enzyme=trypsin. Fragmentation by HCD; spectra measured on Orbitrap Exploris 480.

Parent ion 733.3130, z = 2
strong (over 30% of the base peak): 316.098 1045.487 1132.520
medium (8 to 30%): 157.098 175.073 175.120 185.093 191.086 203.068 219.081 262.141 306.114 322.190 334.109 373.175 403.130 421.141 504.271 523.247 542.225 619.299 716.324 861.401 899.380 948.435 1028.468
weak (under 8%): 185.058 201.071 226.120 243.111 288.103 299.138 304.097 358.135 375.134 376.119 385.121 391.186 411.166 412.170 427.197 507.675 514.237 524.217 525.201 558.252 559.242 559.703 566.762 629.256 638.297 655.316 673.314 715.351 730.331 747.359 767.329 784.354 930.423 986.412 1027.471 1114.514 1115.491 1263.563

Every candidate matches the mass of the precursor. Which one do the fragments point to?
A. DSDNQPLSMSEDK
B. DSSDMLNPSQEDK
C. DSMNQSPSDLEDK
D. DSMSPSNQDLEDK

Candidate D. Matched b and y ions: 4 for A, 4 for B, 9 for C and 15 for D.

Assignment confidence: 99%
Peaks accounted for: 157.098 internal SP-CO, 175.073 a2, 185.058 b2-H2O, 185.093 internal SP, 191.086 internal SM-CO, 201.071 internal SM-H2O, 203.068 b2, 219.081 internal SM, 243.111 internal NQ, 262.141 y2, 299.138 internal PSN, 306.114 a3, 316.098 b3-H2O, 334.109 b3, 373.175 y3-H2O, 391.186 y3, 403.130 b4-H2O, 421.141 b4, 427.197 internal PSNQ, 504.271 y4, 514.237 y9-H2O++, 523.247 y9++, 542.225 internal PSNQD, 558.252 y10-NH3++, 566.762 y10++, 619.299 y5, 730.331 y6-NH3, 747.359 y6, 861.401 y7, 930.423 y8-H2O, 948.435 y8, 1027.471 y9-H2O, 1028.468 y9-NH3, 1045.487 y9, 1114.514 y10-H2O, 1115.491 y10-NH3, 1132.520 y10, 1263.563 y11